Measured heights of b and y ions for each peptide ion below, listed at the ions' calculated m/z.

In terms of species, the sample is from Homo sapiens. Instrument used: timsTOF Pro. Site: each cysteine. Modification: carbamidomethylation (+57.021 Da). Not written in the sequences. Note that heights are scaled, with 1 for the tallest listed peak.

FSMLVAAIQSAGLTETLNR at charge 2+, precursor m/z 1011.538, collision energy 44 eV
366.1482  0.20 (b3)
402.2459  0.29 (y3)
479.2323  0.64 (b4)
503.2936  0.38 (y4)
578.3007  0.58 (b5)
632.3362  0.37 (y5)
649.3378  0.59 (b6)
720.3749  0.46 (b7)
733.3839  0.86 (y6)
833.4590  0.55 (b8)
846.4680  0.22 (y7)
903.4894  0.70 (y8)
961.5176  0.21 (b9)
974.5266  0.41 (y9)
1048.5496  0.13 (b10)
1061.5586  0.52 (y10)
1119.5867  0.19 (b11)
1176.6082  0.18 (b12)
1189.6172  1.00 (y11)
1302.7012  0.18 (y12)
1373.7383  0.24 (y13)
1444.7754  0.10 (y14)
1543.8439  0.30 (y15)

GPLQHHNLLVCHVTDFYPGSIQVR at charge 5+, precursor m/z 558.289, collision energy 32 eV
378.7218  0.67 (y7 2+)
392.6961  0.32 (b7 2+)
402.2459  0.39 (y3)
449.2381  0.44 (b8 2+)
515.3300  0.49 (y4)
533.2831  0.20 (b5)
602.3621  0.50 (y5)
635.3297  0.38 (b11 2+)
659.3835  0.37 (y6)
670.3420  0.34 (b6)
703.8591  0.53 (b12 2+)
753.3934  0.63 (b13 2+)
756.4363  1.00 (y7)
784.3849  0.36 (b7)
803.9172  0.37 (b14 2+)
861.4307  0.38 (b15 2+)
897.4689  0.13 (b8)
934.9648  0.60 (b16 2+)
1010.5530  0.86 (b9)
1016.4965  0.72 (b17 2+)
1109.6215  0.22 (b10)
1269.6521  0.22 (b11)

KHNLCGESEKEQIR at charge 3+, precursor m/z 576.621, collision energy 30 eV
445.2405  1.00 (y7 2+)
538.2725  0.06 (y9 2+)
545.3042  0.68 (y4)
618.2879  0.72 (y10 2+)
673.3992  0.51 (y5)
731.8514  0.72 (y12 2+)
802.4418  0.30 (y6)
839.3829  0.53 (b7)
1075.5378  0.34 (y9)

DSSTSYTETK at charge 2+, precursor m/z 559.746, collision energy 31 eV
641.3141  1.00 (y5)
728.3461  0.49 (y6)
829.3938  0.70 (y7)
916.4258  0.32 (y8)
1003.4578  0.50 (y9)

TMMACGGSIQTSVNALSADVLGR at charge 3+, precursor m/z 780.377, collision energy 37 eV
233.0954  1.00 (b2)
359.1981  0.51 (y7 2+)
364.1359  0.06 (b3)
435.1730  0.54 (b4)
444.2929  0.73 (y4)
559.3198  0.35 (y5)
595.2037  0.45 (b5)
601.3304  0.59 (y12 2+)
630.3569  0.42 (y6)
709.2466  0.46 (b7)
717.3890  0.79 (y7)
830.4730  0.14 (y8)
844.4523  0.14 (y17 2+)
901.5101  0.40 (y9)
909.3627  0.12 (b9)
988.4969  0.57 (y20 2+)
1015.5531  0.36 (y10)
1114.6215  0.30 (y11)
1201.6536  0.81 (y12)
1302.7012  0.46 (y13)
1430.7598  0.37 (y14)